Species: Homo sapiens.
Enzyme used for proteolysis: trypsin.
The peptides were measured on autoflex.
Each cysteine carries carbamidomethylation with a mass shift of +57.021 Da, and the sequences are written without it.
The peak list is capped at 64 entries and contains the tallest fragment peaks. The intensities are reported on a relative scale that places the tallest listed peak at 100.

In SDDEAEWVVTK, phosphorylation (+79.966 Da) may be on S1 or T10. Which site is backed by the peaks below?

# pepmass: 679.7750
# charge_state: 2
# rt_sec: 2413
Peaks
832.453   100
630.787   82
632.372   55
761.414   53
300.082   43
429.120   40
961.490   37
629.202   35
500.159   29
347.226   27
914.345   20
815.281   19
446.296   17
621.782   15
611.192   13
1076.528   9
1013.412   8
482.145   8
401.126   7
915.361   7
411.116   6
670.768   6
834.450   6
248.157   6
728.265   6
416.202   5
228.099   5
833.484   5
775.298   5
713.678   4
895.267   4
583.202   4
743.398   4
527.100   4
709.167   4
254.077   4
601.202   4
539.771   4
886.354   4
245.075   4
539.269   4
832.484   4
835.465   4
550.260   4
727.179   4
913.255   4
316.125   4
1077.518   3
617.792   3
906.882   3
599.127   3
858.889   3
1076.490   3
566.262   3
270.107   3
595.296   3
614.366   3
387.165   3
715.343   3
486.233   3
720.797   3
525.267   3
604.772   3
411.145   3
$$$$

Position of the modification: S1. Written out: S[Phospho]DDEAEWVVTK. Fits S1, not T10: y5 at 632.372, y6 at 761.414 and y7 at 832.453.

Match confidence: confident, 99%
Matched peaks: 245.075 internal DE, 248.157 y2, 300.082 b3-H3PO4, 316.125 internal EW, 347.226 y3, 387.165 internal AEW, 429.120 b4-H3PO4, 446.296 y4, 486.233 internal AEWV, 500.159 b5-H3PO4, 527.100 b4, 614.366 y5-H2O, 629.202 b6-H3PO4, 630.787 p-H3PO4^2, 632.372 y5, 670.768 p-H2O^2, 709.167 b6-H2O, 727.179 b6, 743.398 y6-H2O, 761.414 y6, 815.281 b7-H3PO4, 832.453 y7, 913.255 b7, 914.345 b8-H3PO4, 961.490 y8, 1013.412 b9-H3PO4, 1076.528 y9